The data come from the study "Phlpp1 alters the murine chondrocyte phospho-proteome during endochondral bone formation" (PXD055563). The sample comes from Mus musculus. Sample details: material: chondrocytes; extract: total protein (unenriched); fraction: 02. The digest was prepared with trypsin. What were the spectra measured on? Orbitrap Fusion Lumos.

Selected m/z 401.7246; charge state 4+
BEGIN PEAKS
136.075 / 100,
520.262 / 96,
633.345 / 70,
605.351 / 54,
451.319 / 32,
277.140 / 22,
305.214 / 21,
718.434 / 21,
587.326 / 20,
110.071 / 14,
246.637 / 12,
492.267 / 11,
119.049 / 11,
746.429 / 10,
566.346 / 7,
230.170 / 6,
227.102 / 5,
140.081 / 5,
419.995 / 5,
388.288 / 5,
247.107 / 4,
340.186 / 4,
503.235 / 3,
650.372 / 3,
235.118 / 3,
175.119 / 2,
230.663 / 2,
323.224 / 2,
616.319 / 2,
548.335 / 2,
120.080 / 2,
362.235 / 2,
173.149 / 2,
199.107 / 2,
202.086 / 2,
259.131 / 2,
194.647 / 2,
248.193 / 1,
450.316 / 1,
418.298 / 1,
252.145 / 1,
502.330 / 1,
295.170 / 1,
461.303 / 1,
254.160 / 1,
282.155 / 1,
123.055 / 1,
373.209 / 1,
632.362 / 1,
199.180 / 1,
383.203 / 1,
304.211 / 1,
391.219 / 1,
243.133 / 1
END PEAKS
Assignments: 110.071 immonium H | 136.075 immonium Y | 199.107 int. PE-CO | 227.102 int. PE | 243.133 int. EL | 254.160 int. RP | 277.140 b2-NH3 | 305.214 intact tag | 340.186 int. PEL | 373.209 b3-H2O | 383.203 int. RPE | 391.219 b3 | 451.319 y1 | 492.267 a4 | 503.235 b4-NH3 | 520.262 b4 | 548.335 y2-H2O | 566.346 y2 | 605.351 a5 | 616.319 b5-NH3 | 633.345 b5 | 718.434 a6 | 746.429 b6
Suggested sequence: HRPELIEYDK[TMTpro]
P(correct): 0.99
Monoisotopic mass: 1602.8690 Da | Precursor mass error: +0.2 ppm | Intensity explained: 82% | Protein: Alpha-actinin-4 (Actn4, P57780) | Observed mass: 1602.869 Da | Residues whose order the peaks leave open: H1-P3, E7-Y8